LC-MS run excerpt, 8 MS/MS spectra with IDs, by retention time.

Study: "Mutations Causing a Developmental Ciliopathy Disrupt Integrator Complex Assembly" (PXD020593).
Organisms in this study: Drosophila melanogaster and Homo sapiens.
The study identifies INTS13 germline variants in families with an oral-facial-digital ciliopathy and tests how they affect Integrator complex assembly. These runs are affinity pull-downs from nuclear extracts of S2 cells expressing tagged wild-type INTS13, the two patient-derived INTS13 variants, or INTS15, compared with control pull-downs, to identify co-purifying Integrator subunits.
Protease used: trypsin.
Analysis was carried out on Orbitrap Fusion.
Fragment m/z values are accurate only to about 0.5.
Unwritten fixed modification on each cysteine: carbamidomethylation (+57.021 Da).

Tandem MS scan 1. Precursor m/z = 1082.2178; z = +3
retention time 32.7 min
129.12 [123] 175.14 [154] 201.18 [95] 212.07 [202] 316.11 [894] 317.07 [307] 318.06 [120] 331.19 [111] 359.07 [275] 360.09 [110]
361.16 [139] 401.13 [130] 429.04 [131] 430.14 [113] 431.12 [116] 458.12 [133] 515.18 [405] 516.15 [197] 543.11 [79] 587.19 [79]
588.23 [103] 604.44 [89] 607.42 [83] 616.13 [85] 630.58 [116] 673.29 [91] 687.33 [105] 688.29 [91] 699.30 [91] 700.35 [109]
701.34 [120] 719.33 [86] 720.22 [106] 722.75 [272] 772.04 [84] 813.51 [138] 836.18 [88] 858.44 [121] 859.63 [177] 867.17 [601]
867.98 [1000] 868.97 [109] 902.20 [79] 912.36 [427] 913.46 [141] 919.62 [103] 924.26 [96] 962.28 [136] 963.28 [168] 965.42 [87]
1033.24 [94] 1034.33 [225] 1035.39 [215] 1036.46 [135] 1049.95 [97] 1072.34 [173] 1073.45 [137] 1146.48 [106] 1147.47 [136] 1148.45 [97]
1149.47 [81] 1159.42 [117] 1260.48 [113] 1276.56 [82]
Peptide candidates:
1. GIGGLKFNDDEINALSQLVTSCPQATPSGVR (prob. 0.90)
Annotation:
129.12 [123] [?] 175.14 [154] [y1] 201.18 [95] [?] 212.07 [202] [?] 316.11 [894] [?] 317.07 [307] [?] 318.06 [120] [?] 331.19 [111] [y3] 359.07 [275] [?] 360.09 [110] [?]
361.16 [139] [?] 401.13 [130] [y4-NH3] 429.04 [131] [?] 430.14 [113] [?] 431.12 [116] [?] 458.12 [133] [?] 515.18 [405] [y5] 516.15 [197] [?] 543.11 [79] [?] 587.19 [79] [?]
588.23 [103] [?] 604.44 [89] [?] 607.42 [83] [?] 616.13 [85] [y6] 630.58 [116] [?] 673.29 [91] [b7] 687.33 [105] [y7] 688.29 [91] [?] 699.30 [91] [?] 700.35 [109] [?]
701.34 [120] [?] 719.33 [86] [?] 720.22 [106] [?] 722.75 [272] [b14++] 772.04 [84] [?] 813.51 [138] [?] 836.18 [88] [?] 858.44 [121] [?] 859.63 [177] [?] 867.17 [601] [?]
867.98 [1000] [?] 868.97 [109] [?] 902.20 [79] [b9] 912.36 [427] [y9] 913.46 [141] [y9 13C] 919.62 [103] [?] 924.26 [96] [?] 962.28 [136] [?] 963.28 [168] [?] 965.42 [87] [?]
1033.24 [94] [?] 1034.33 [225] [?] 1035.39 [215] [?] 1036.46 [135] [?] 1049.95 [97] [y20++] 1072.34 [173] [y10] 1073.45 [137] [y10 13C] 1146.48 [106] [b11] 1147.47 [136] [?] 1148.45 [97] [?]
1149.47 [81] [?] 1159.42 [117] [y11] 1260.48 [113] [y12] 1276.56 [82] [?]

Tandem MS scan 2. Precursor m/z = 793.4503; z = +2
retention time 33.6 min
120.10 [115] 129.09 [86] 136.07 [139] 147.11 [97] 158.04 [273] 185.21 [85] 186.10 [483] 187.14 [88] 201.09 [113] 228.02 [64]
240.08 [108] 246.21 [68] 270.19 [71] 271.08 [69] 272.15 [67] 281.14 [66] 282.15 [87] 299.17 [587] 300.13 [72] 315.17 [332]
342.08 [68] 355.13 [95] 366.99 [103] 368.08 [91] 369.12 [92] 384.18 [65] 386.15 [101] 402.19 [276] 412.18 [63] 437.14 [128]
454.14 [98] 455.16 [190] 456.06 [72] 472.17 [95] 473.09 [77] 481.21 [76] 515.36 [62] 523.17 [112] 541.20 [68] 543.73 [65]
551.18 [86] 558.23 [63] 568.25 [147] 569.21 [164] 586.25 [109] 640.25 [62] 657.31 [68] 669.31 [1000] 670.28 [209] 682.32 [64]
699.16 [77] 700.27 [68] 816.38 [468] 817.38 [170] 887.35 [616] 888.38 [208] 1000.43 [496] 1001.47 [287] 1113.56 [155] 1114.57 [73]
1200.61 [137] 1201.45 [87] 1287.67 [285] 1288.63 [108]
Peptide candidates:
1. NAISSLLAFPGLSPAK (prob. 0.99)
Annotation:
120.10 [115] [immonium F] 129.09 [86] [y1-H2O] 136.07 [139] [?] 147.11 [97] [y1] 158.04 [273] [a2] 185.21 [85] [?] 186.10 [483] [b2] 187.14 [88] [?] 201.09 [113] [y2-NH3] 228.02 [64] [?]
240.08 [108] [?] 246.21 [68] [?] 270.19 [71] [?] 271.08 [69] [?] 272.15 [67] [?] 281.14 [66] [b3-H2O] 282.15 [87] [b3-NH3] 299.17 [587] [b3] 300.13 [72] [?] 315.17 [332] [y3]
342.08 [68] [?] 355.13 [95] [?] 366.99 [103] [?] 368.08 [91] [?] 369.12 [92] [b4-NH3] 384.18 [65] [y4-H2O] 386.15 [101] [b4] 402.19 [276] [y4] 412.18 [63] [?] 437.14 [128] [?]
454.14 [98] [?] 455.16 [190] [b5-H2O] 456.06 [72] [?] 472.17 [95] [?] 473.09 [77] [?] 481.21 [76] [?] 515.36 [62] [y5] 523.17 [112] [?] 541.20 [68] [?] 543.73 [65] [?]
551.18 [86] [?] 558.23 [63] [a6] 568.25 [147] [b6-H2O] 569.21 [164] [b6-NH3] 586.25 [109] [b6] 640.25 [62] [?] 657.31 [68] [?] 669.31 [1000] [y7] 670.28 [209] [y7 13C] 682.32 [64] [b7-NH3]
699.16 [77] [?] 700.27 [68] [?] 816.38 [468] [y8] 817.38 [170] [y8 13C] 887.35 [616] [y9] 888.38 [208] [y9 13C] 1000.43 [496] [y10] 1001.47 [287] [y10 13C] 1113.56 [155] [y11] 1114.57 [73] [y11 13C]
1200.61 [137] [y12] 1201.45 [87] [y12 13C] 1287.67 [285] [y13] 1288.63 [108] [y13 13C]

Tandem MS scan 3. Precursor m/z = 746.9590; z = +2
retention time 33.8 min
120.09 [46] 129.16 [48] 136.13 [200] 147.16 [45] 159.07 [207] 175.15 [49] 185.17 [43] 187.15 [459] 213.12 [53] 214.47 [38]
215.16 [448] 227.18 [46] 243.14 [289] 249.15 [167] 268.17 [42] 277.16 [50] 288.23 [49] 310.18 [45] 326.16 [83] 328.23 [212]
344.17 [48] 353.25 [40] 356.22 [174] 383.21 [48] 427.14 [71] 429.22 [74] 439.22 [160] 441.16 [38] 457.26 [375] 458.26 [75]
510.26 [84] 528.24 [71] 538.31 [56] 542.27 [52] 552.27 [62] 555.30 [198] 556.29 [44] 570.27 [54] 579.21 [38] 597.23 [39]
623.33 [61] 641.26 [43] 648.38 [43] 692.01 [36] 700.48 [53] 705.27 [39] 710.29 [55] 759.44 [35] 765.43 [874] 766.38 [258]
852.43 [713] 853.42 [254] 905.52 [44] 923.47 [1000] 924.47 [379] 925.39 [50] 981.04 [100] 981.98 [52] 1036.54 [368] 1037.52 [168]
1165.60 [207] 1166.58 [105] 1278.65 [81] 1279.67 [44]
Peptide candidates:
1. TILEIASPLPGILR (prob. 0.99)
Annotation:
120.09 [46] [?] 129.16 [48] [?] 136.13 [200] [?] 147.16 [45] [?] 159.07 [207] [?] 175.15 [49] [y1] 185.17 [43] [?] 187.15 [459] [a2] 213.12 [53] [?] 214.47 [38] [?]
215.16 [448] [b2] 227.18 [46] [?] 243.14 [289] [?] 249.15 [167] [?] 268.17 [42] [?] 277.16 [50] [?] 288.23 [49] [y2] 310.18 [45] [b3-H2O] 326.16 [83] [?] 328.23 [212] [b3]
344.17 [48] [?] 353.25 [40] [?] 356.22 [174] [?] 383.21 [48] [?] 427.14 [71] [?] 429.22 [74] [a4] 439.22 [160] [b4-H2O] 441.16 [38] [y4-NH3] 457.26 [375] [b4] 458.26 [75] [y4]
510.26 [84] [y10-H2O++ or y10-NH3++] 528.24 [71] [?] 538.31 [56] [y5-NH3] 542.27 [52] [a5] 552.27 [62] [b5-H2O] 555.30 [198] [y5] 556.29 [44] [y5 13C] 570.27 [54] [b5] 579.21 [38] [?] 597.23 [39] [?]
623.33 [61] [b6-H2O] 641.26 [43] [b6] 648.38 [43] [?] 692.01 [36] [?] 700.48 [53] [?] 705.27 [39] [?] 710.29 [55] [b7-H2O] 759.44 [35] [?] 765.43 [874] [y7] 766.38 [258] [y7 13C]
852.43 [713] [y8] 853.42 [254] [y8 13C] 905.52 [44] [y9-H2O] 923.47 [1000] [y9] 924.47 [379] [y9 13C] 925.39 [50] [?] 981.04 [100] [?] 981.98 [52] [?] 1036.54 [368] [y10] 1037.52 [168] [y10 13C]
1165.60 [207] [y11] 1166.58 [105] [y11 13C] 1278.65 [81] [y12] 1279.67 [44] [y12 13C]

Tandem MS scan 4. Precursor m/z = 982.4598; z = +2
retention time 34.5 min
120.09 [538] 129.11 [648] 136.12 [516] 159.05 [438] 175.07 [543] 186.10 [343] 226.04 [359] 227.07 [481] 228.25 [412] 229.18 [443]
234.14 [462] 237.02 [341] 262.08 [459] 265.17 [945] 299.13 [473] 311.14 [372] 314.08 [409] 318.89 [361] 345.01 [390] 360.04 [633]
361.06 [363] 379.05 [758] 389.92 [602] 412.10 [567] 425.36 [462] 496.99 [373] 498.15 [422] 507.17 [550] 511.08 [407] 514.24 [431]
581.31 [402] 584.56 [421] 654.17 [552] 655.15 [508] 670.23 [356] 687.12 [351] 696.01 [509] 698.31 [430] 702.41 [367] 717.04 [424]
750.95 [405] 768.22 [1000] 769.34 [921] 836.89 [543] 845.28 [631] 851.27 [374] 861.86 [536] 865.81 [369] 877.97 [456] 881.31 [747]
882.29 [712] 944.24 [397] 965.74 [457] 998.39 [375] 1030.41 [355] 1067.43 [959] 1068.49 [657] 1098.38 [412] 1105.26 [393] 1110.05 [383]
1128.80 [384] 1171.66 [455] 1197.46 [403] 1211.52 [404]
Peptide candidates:
1. TYNFQNEWINFFNAR (prob. 0.99)
Annotation:
120.09 [538] [immonium F] 129.11 [648] [?] 136.12 [516] [immonium Y] 159.05 [438] [immonium W] 175.07 [543] [y1] 186.10 [343] [?] 226.04 [359] [?] 227.07 [481] [?] 228.25 [412] [?] 229.18 [443] [?]
234.14 [462] [?] 237.02 [341] [a2] 262.08 [459] [?] 265.17 [945] [?] 299.13 [473] [?] 311.14 [372] [?] 314.08 [409] [?] 318.89 [361] [?] 345.01 [390] [?] 360.04 [633] [y3]
361.06 [363] [?] 379.05 [758] [b3] 389.92 [602] [?] 412.10 [567] [?] 425.36 [462] [?] 496.99 [373] [?] 498.15 [422] [?] 507.17 [550] [y4] 511.08 [407] [?] 514.24 [431] [?]
581.31 [402] [?] 584.56 [421] [?] 654.17 [552] [b5 or y5] 655.15 [508] [?] 670.23 [356] [?] 687.12 [351] [?] 696.01 [509] [?] 698.31 [430] [?] 702.41 [367] [?] 717.04 [424] [?]
750.95 [405] [?] 768.22 [1000] [b6 or y6] 769.34 [921] [?] 836.89 [543] [?] 845.28 [631] [?] 851.27 [374] [?] 861.86 [536] [?] 865.81 [369] [?] 877.97 [456] [?] 881.31 [747] [y7]
882.29 [712] [?] 944.24 [397] [?] 965.74 [457] [?] 998.39 [375] [?] 1030.41 [355] [?] 1067.43 [959] [y8] 1068.49 [657] [y8 13C] 1098.38 [412] [?] 1105.26 [393] [?] 1110.05 [383] [?]
1128.80 [384] [?] 1171.66 [455] [?] 1197.46 [403] [?] 1211.52 [404] [?]

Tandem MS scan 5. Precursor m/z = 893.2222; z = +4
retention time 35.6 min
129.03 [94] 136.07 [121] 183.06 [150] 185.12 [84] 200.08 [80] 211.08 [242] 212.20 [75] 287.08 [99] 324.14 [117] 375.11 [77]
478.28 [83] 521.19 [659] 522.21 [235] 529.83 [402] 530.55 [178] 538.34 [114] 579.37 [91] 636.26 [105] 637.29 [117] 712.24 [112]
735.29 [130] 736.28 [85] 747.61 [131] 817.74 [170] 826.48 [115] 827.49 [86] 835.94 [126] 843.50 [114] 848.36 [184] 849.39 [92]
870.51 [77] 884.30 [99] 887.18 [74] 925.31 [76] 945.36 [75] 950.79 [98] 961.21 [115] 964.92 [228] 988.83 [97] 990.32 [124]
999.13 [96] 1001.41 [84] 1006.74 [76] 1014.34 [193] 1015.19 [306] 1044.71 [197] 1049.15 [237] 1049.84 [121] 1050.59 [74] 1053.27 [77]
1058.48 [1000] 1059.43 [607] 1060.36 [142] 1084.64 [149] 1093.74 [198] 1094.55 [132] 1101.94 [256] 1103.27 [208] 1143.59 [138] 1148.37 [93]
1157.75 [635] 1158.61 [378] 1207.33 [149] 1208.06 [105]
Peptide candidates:
1. LKENNIMFLPDIAHEYVSAQVVPLIVDPNYK (prob. 0.99)
Annotation:
129.03 [94] [y1-H2O] 136.07 [121] [immonium Y] 183.06 [150] [?] 185.12 [84] [?] 200.08 [80] [?] 211.08 [242] [?] 212.20 [75] [?] 287.08 [99] [?] 324.14 [117] [?] 375.11 [77] [?]
478.28 [83] [?] 521.19 [659] [y4] 522.21 [235] [y4 13C] 529.83 [402] [y9++] 530.55 [178] [?] 538.34 [114] [?] 579.37 [91] [y10++] 636.26 [105] [y5] 637.29 [117] [?] 712.24 [112] [b6]
735.29 [130] [y6] 736.28 [85] [?] 747.61 [131] [?] 817.74 [170] [?] 826.48 [115] [?] 827.49 [86] [?] 835.94 [126] [?] 843.50 [114] [b7] 848.36 [184] [y7] 849.39 [92] [y7 13C]
870.51 [77] [b23+++] 884.30 [99] [?] 887.18 [74] [?] 925.31 [76] [?] 945.36 [75] [?] 950.79 [98] [?] 961.21 [115] [?] 964.92 [228] [b16++] 988.83 [97] [?] 990.32 [124] [b8]
999.13 [96] [?] 1001.41 [84] [?] 1006.74 [76] [?] 1014.34 [193] [b17++] 1015.19 [306] [?] 1044.71 [197] [?] 1049.15 [237] [?] 1049.84 [121] [?] 1050.59 [74] [?] 1053.27 [77] [?]
1058.48 [1000] [y9] 1059.43 [607] [y9 13C] 1060.36 [142] [?] 1084.64 [149] [b19-H2O++] 1093.74 [198] [b19++] 1094.55 [132] [?] 1101.94 [256] [?] 1103.27 [208] [?] 1143.59 [138] [?] 1148.37 [93] [?]
1157.75 [635] [b20++] 1158.61 [378] [?] 1207.33 [149] [b21++] 1208.06 [105] [?]

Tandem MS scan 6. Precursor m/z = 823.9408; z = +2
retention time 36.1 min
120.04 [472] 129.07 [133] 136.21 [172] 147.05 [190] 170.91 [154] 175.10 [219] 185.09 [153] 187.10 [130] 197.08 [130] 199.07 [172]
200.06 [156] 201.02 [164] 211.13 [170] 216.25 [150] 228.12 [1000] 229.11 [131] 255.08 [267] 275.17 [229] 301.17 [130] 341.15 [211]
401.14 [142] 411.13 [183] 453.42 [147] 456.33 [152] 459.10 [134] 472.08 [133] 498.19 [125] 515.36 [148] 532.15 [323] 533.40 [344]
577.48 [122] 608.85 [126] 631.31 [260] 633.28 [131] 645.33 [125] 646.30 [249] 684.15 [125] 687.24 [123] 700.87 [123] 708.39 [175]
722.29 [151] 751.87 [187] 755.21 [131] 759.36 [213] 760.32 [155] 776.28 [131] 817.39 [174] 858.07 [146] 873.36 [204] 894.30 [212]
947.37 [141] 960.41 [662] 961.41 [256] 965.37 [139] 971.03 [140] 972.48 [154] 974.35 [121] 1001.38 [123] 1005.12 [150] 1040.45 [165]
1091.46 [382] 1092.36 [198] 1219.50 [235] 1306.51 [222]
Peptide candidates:
1. LNLSQMSNLMNLLR (prob. 0.99)
Annotation:
120.04 [472] [?] 129.07 [133] [?] 136.21 [172] [?] 147.05 [190] [?] 170.91 [154] [?] 175.10 [219] [y1] 185.09 [153] [?] 187.10 [130] [?] 197.08 [130] [?] 199.07 [172] [?]
200.06 [156] [?] 201.02 [164] [?] 211.13 [170] [?] 216.25 [150] [?] 228.12 [1000] [b2] 229.11 [131] [?] 255.08 [267] [?] 275.17 [229] [?] 301.17 [130] [?] 341.15 [211] [b3]
401.14 [142] [y3] 411.13 [183] [b4-NH3] 453.42 [147] [?] 456.33 [152] [?] 459.10 [134] [?] 472.08 [133] [?] 498.19 [125] [y4-NH3] 515.36 [148] [y4] 532.15 [323] [?] 533.40 [344] [?]
577.48 [122] [?] 608.85 [126] [?] 631.31 [260] [?] 633.28 [131] [?] 645.33 [125] [?] 646.30 [249] [y5] 684.15 [125] [?] 687.24 [123] [b6] 700.87 [123] [?] 708.39 [175] [?]
722.29 [151] [?] 751.87 [187] [?] 755.21 [131] [?] 759.36 [213] [y6] 760.32 [155] [?] 776.28 [131] [?] 817.39 [174] [?] 858.07 [146] [?] 873.36 [204] [y7] 894.30 [212] [?]
947.37 [141] [?] 960.41 [662] [y8] 961.41 [256] [y8 13C] 965.37 [139] [?] 971.03 [140] [?] 972.48 [154] [?] 974.35 [121] [?] 1001.38 [123] [b9] 1005.12 [150] [?] 1040.45 [165] [?]
1091.46 [382] [y9] 1092.36 [198] [y9 13C] 1219.50 [235] [y10] 1306.51 [222] [y11]

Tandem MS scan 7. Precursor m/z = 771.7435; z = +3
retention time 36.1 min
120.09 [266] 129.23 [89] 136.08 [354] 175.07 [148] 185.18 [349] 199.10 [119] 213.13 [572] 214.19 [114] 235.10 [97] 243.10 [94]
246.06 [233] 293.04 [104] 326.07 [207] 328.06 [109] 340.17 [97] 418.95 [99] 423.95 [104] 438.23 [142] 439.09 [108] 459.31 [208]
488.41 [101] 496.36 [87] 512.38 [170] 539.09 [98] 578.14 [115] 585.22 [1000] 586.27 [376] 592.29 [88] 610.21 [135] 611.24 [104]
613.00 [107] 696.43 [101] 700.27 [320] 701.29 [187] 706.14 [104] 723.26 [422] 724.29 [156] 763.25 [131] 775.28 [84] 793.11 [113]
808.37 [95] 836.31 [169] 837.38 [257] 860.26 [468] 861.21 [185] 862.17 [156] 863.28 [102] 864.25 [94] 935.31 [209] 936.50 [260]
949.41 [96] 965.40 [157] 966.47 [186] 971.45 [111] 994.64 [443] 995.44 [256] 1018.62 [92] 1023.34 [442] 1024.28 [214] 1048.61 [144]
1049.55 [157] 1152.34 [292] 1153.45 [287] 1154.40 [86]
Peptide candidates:
1. IVLPPSGVTALIEYCDPLEAR (prob. 0.99)
Annotation:
120.09 [266] [?] 129.23 [89] [?] 136.08 [354] [immonium Y] 175.07 [148] [y1] 185.18 [349] [a2] 199.10 [119] [?] 213.13 [572] [b2] 214.19 [114] [?] 235.10 [97] [?] 243.10 [94] [?]
246.06 [233] [y2] 293.04 [104] [y5++] 326.07 [207] [b3] 328.06 [109] [?] 340.17 [97] [?] 418.95 [99] [?] 423.95 [104] [?] 438.23 [142] [?] 439.09 [108] [?] 459.31 [208] [b10-H2O++]
488.41 [101] [?] 496.36 [87] [?] 512.38 [170] [?] 539.09 [98] [?] 578.14 [115] [?] 585.22 [1000] [y5] 586.27 [376] [y5 13C] 592.29 [88] [?] 610.21 [135] [?] 611.24 [104] [?]
613.00 [107] [?] 696.43 [101] [?] 700.27 [320] [y6] 701.29 [187] [y6 13C] 706.14 [104] [?] 723.26 [422] [?] 724.29 [156] [?] 763.25 [131] [?] 775.28 [84] [?] 793.11 [113] [?]
808.37 [95] [?] 836.31 [169] [?] 837.38 [257] [?] 860.26 [468] [y7] 861.21 [185] [y7 13C] 862.17 [156] [?] 863.28 [102] [?] 864.25 [94] [?] 935.31 [209] [?] 936.50 [260] [?]
949.41 [96] [?] 965.40 [157] [?] 966.47 [186] [?] 971.45 [111] [?] 994.64 [443] [y18++] 995.44 [256] [?] 1018.62 [92] [?] 1023.34 [442] [y8] 1024.28 [214] [y8 13C] 1048.61 [144] [b11]
1049.55 [157] [?] 1152.34 [292] [y9] 1153.45 [287] [?] 1154.40 [86] [?]

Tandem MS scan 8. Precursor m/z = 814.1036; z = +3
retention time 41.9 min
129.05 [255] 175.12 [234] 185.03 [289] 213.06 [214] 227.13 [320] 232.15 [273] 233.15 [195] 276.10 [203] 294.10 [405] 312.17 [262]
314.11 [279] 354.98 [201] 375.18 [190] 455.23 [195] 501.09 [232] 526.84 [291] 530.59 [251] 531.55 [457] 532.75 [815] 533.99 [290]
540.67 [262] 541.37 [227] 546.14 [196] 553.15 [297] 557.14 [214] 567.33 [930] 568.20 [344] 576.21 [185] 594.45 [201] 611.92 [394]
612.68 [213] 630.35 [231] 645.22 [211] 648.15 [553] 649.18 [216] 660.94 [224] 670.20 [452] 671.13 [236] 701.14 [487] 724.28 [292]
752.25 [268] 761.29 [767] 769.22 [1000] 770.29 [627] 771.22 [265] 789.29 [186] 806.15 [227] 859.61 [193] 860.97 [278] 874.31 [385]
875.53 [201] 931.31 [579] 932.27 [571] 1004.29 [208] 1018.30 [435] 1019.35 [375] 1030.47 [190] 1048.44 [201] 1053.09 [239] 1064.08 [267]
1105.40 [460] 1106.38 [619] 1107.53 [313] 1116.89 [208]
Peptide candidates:
1. DPSTGVIVPLTAAISSGLIDATEGR (prob. 0.99)
Annotation:
129.05 [255] [?] 175.12 [234] [y1] 185.03 [289] [a2] 213.06 [214] [b2] 227.13 [320] [?] 232.15 [273] [y2] 233.15 [195] [?] 276.10 [203] [?] 294.10 [405] [?] 312.17 [262] [?]
314.11 [279] [?] 354.98 [201] [?] 375.18 [190] [?] 455.23 [195] [?] 501.09 [232] [?] 526.84 [291] [?] 530.59 [251] [?] 531.55 [457] [?] 532.75 [815] [?] 533.99 [290] [?]
540.67 [262] [?] 541.37 [227] [?] 546.14 [196] [?] 553.15 [297] [y11++] 557.14 [214] [b6] 567.33 [930] [b12-H2O++] 568.20 [344] [?] 576.21 [185] [b12++] 594.45 [201] [?] 611.92 [394] [b13++]
612.68 [213] [?] 630.35 [231] [?] 645.22 [211] [y13++] 648.15 [553] [y6] 649.18 [216] [y6 13C] 660.94 [224] [?] 670.20 [452] [b7] 671.13 [236] [b7 13C] 701.14 [487] [?] 724.28 [292] [?]
752.25 [268] [?] 761.29 [767] [y7] 769.22 [1000] [b8] 770.29 [627] [b8 13C] 771.22 [265] [?] 789.29 [186] [?] 806.15 [227] [?] 859.61 [193] [?] 860.97 [278] [?] 874.31 [385] [y8]
875.53 [201] [?] 931.31 [579] [y9] 932.27 [571] [?] 1004.29 [208] [?] 1018.30 [435] [y10] 1019.35 [375] [?] 1030.47 [190] [?] 1048.44 [201] [?] 1053.09 [239] [?] 1064.08 [267] [?]
1105.40 [460] [y11] 1106.38 [619] [?] 1107.53 [313] [?] 1116.89 [208] [?]